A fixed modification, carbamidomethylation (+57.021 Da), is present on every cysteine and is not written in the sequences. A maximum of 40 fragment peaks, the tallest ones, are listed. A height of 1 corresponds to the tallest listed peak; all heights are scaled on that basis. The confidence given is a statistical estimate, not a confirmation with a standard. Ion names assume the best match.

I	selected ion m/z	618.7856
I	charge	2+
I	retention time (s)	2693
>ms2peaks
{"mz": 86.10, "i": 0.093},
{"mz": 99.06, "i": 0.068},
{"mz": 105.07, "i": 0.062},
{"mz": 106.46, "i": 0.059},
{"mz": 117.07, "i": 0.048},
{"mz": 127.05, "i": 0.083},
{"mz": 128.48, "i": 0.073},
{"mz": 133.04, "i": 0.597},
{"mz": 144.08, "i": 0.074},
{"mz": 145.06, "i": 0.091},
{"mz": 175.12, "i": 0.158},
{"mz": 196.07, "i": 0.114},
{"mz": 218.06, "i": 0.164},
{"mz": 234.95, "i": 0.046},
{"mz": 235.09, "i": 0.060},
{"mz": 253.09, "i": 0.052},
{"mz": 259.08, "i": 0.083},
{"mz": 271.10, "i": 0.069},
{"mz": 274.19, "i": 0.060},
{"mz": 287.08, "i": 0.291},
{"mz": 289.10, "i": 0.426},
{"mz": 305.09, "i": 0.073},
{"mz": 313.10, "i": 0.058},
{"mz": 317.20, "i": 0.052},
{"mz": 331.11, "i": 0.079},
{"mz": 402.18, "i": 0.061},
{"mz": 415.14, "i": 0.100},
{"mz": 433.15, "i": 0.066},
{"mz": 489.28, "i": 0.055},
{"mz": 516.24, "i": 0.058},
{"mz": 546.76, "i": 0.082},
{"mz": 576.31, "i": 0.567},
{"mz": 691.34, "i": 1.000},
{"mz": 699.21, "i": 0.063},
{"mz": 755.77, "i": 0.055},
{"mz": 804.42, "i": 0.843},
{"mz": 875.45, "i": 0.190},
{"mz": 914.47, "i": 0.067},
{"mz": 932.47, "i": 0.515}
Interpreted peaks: 86.10 imm(L/I) | 117.07 a2+ | 127.05 b2-H2O+ | 133.04 imm(C(cam)) | 145.06 b2+ | 175.12 y1+ | 218.06 internal CG | 274.19 y2+ | 287.08 b3-H2O+ | 289.10 internal CGA | 305.09 b3+ | 402.18 internal CGAL | 415.14 b5-H2O+ | 433.15 b5+ | 489.28 y4+ | 546.76 y10++ | 576.31 y5+ | 691.34 y6+ | 804.42 y7+ | 875.45 y8+ | 914.47 y9-H2O+ | 932.47 y9+
Likeliest peptide: GSCGALN(deam)SNTVR
Match confidence: 99%
Other candidates: nothing close
Chemical formula: C47H81N17O20S | Mass error: +0.2 ppm | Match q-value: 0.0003 | Protein: Putative ATP synthase F1 subunit gamma protein (C3747_80g9, A0A2V2WL20) | Protein positions: 82-93 | Species: Trypanosoma cruzi | Residues the ladder does not order: G1-S2, N9-T10

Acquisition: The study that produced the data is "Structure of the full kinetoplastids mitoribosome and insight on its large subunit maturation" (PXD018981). Organisms in this study: Leishmania tarentolae and Trypanosoma cruzi cruzi. Protein cleavage by trypsin. Analysis was carried out on Q Exactive.